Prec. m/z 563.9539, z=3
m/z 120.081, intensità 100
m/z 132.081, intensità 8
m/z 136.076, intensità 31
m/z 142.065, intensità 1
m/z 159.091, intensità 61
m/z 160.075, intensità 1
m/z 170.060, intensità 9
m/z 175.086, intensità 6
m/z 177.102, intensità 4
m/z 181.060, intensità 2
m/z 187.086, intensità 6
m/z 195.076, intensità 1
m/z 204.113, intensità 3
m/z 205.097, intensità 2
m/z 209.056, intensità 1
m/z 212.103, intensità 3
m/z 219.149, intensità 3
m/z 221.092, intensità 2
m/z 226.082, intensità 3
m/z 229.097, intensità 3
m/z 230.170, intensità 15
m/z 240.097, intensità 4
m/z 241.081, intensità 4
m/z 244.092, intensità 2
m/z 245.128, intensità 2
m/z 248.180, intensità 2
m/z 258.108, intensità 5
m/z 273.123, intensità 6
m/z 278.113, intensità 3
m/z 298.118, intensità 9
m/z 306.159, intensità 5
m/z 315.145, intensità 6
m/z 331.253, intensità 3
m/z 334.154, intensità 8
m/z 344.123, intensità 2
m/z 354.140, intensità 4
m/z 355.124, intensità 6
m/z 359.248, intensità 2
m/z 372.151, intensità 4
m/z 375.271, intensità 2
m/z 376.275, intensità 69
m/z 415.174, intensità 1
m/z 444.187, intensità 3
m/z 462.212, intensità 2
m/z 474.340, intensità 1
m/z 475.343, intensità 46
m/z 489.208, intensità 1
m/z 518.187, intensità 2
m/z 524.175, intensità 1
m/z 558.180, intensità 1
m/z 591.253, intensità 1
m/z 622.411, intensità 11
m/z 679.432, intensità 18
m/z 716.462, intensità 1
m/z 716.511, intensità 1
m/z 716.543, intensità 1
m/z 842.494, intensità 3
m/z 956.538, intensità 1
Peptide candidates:
* (+42.01)-TFWQENYGFVK(+229.16) (confidence 0.99)
Elemental formula: C79[13C]4H113N16[15N]O21
Theoretical neutral mass: 1688.8401 Da
Error: -0.2 ppm
Explained intensity: 83%
Measured neutral mass: 1688.840 Da
Peak labels: 376.275 (y1), 475.343 (y2), 622.411 (y3), 679.432 (y4), 842.494 (y5), 956.538 (y6), 359.248 (y1-NH3), 273.123 (b2-H2O), 177.102 (int. GF-CO), 205.097 (int. GF), 221.092 (int. YG), 226.082 (int. EN-H2O), 240.097 (int. QE-H2O), 244.092 (int. EN), 258.108 (int. QE), 278.113 (int. NY), 306.159 (int. FW-CO), 315.145 (int. WQ), 334.154 (int. FW), 354.140 (int. QEN-H2O), 372.151 (int. QEN), 444.187 (int. WQE), 462.212 (int. FWQ), 591.253 (int. FWQE), 120.081 (immonium F), 136.076 (immonium Y), 159.091 (immonium W), 230.170 (tag ion)

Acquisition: The enzyme used for digestion was trypsin. The mass spectrometer was Q Exactive HF. The peak lists were processed by MaxQuant, which moves fragments of known charge to their 1+ m/z.